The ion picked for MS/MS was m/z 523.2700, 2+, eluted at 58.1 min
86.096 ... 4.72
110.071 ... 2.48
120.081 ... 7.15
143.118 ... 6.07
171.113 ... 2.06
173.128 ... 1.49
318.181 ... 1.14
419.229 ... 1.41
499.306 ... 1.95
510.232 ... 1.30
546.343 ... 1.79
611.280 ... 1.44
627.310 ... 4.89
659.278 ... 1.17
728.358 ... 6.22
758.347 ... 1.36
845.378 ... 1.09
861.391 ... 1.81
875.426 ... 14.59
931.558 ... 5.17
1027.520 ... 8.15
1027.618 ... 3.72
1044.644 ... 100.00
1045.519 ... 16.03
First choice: GIFTGESHVV (90%)
Mods: none | Chemical formula: C47H72N12O15 | Theoretical neutral mass: 1044.5240 Da | Mass error: +1.4 ppm | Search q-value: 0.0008 | Taxon: Homo sapiens | Residues whose order the peaks leave open: G1-I2, G5-V10
Identified fragments:
immonium L/I 86.096
immonium H 110.071
immonium F 120.081
a2 143.118
b2 171.113
b3 318.181
b4 419.229
y6 627.310
y7 728.358
y8 875.426

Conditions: Source organism: Homo sapiens. Sample details: run type: fraction series; strain: SK-N-MC expressing HLA-A*02:01; material: cells; health: Ewing sarcoma; treatment: untreated; extract: HLA class I peptides (bb7.2 immunoprecipitation); fraction: 1. The spectra come from peptides that were not subjected to protease digestion. Instrument: Orbitrap Fusion.